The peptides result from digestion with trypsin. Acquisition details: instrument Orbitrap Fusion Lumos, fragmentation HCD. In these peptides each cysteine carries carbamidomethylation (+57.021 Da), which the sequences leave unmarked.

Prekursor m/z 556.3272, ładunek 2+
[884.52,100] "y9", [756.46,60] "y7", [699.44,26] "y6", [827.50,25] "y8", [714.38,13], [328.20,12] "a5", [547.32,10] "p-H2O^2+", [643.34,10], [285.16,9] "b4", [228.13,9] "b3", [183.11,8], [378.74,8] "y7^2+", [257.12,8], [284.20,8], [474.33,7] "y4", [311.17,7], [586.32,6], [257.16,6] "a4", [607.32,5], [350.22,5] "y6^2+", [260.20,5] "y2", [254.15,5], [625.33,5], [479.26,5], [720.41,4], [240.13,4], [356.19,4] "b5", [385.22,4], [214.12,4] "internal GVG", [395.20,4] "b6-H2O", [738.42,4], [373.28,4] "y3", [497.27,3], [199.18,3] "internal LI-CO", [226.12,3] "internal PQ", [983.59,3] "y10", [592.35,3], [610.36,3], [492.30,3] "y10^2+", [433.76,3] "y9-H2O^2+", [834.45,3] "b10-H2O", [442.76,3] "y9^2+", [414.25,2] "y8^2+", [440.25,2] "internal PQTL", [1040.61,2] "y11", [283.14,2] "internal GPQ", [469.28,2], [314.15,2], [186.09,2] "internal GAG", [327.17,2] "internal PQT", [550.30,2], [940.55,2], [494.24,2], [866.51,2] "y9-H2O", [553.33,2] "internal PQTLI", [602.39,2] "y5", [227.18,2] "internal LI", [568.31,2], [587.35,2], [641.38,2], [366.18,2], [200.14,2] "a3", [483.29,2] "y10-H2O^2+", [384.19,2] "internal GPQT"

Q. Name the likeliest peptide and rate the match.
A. AGVGAGPQTLIK
Assignment confidence: 0.99

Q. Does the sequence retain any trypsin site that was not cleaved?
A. None present.

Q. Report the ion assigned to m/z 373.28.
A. For m/z 373.28, the assignment is y3: the last 3 residues (LIK), charge 1+.

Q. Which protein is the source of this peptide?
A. Uncharacterized protein (CTHT_0071830, G0SFR4, Chaetomium thermophilum), residues 145 to 156.

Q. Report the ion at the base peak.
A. That peak, m/z 884.52, is y9: the last 9 residues (GAGPQTLIK), charge 1+.